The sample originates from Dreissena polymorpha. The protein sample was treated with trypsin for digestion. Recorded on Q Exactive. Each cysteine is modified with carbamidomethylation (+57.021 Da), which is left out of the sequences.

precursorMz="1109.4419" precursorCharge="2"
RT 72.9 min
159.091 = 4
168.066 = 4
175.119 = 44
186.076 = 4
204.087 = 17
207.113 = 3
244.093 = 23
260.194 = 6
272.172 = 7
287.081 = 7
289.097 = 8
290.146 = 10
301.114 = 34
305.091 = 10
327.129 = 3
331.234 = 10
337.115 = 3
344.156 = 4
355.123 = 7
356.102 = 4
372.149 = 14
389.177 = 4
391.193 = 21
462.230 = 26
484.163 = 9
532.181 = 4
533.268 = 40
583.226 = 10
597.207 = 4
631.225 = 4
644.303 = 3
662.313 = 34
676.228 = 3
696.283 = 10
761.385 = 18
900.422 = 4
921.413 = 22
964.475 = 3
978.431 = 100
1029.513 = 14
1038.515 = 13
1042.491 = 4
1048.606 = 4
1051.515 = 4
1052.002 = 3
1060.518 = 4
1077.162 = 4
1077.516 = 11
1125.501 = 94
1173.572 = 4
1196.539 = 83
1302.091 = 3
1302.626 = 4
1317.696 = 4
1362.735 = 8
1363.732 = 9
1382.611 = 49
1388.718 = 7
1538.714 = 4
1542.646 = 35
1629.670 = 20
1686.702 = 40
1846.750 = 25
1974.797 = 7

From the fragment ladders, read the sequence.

Converting the precursor at m/z 1109.4419 (2+) to neutral mass gives 2216.869 Da.

y ions in order from the C-terminus, measured from water plus a proton (19.018):
y1 175.119: +156.101 = R
y2 290.146: +115.027 = D
y3 391.193: +101.047 = T
y4 462.230: +71.037 = A
y5 533.268: +71.038 = A
y6 662.313: +129.045 = E
y7 761.385: +99.072 = V
y8 921.413: +160.028 = C(+57.02)
y9 978.431: +57.018 = G
y10 1125.501: +147.070 = F
y11 1196.539: +71.038 = A
y12 1382.611: +186.072 = W
y13 1542.646: +160.035 = C(+57.02)
y14 1629.670: +87.024 = S
y15 1686.702: +57.032 = G
y16 1846.750: +160.048 = C(+57.02)
y(n) 1974.797: +128.047 = a gap that may be Q, or A + G (this step gives no order)
Subtracting the last y ion from MH+: 243.08 = a gap that may be D + Q, or E + N (this step gives no order)

For the b series, read from the N-terminus and start from a proton (1.007):
b2 244.093: +243.086 = a gap that may be D + Q, or E + N, or G + W (this step gives no order)
b3 301.114: +57.021 = G
b4 372.149: +71.035 = A
b5 532.181: +160.032 = C(+57.02)
b7 676.228: +144.047 = a gap that may be G + S (this step gives no order)

From these steps alone: [243.086 Da]GACGSCWAFGCVEAATDR.

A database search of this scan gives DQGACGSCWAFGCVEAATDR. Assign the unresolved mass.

- DQ: calculated 243.086, observed 243.086
The peptide's calculated mass is 2216.867 Da.

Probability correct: 99%
What each peak is: 175.119 = y1; 290.146 = y2; 391.193 = y3; 462.230 = y4; 533.268 = y5; 662.313 = y6; 761.385 = y7; 921.413 = y8; 978.431 = y9; 1125.501 = y10; 1196.539 = y11; 1382.611 = y12; 1542.646 = y13; 1629.670 = y14; 1686.702 = y15; 1846.750 = y16; 1974.797 = y18; 244.093 = b2; 301.114 = b3; 372.149 = b4; 532.181 = b5; 676.228 = b7; 644.303 = y6-H2O; 355.123 = b4-NH3; 344.156 = a4; 287.081 = int(CGS-H2O); 289.097 = int(GAC); 305.091 = int(CGS); 159.091 = imm. W